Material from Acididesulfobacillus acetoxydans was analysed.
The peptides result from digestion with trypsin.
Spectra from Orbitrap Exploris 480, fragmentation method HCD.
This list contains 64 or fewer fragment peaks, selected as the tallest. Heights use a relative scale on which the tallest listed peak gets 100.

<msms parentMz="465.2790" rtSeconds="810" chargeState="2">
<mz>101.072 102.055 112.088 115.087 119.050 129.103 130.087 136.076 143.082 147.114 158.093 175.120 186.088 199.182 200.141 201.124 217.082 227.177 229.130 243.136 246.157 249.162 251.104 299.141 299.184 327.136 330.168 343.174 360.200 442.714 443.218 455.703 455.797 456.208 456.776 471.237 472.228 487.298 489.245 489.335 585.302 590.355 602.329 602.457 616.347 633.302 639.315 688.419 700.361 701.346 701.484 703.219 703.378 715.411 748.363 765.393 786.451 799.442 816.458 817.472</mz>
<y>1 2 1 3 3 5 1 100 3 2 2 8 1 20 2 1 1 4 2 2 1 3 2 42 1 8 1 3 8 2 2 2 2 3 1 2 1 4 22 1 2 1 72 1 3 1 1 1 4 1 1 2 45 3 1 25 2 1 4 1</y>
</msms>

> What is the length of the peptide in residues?
8 residues in total.

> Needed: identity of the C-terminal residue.
Arginine, written R.

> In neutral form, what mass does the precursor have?
Mass (neutral) 928.543 Da, computed as (m/z − 1.00728) × 2.

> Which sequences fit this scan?
LISEIQAR [near certain]

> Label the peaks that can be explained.
703.378 is y6, 199.182 is a2, 175.120 is y1, 227.177 is b2, 487.298 is y4, 816.458 is y7, 616.347 is y5, 102.055 is Imm-E, 158.093 is y1-NH3, 229.130 is y2-NH3, 112.088 is Imm-R-NH3, 246.157 is y2, 101.072 is Imm-Q, 330.168 is ISE internal, 799.442 is y7-NH3

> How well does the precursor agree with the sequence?
The m/z calculates to 465.2744, so the error is +10.0 ppm.

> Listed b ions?
b2.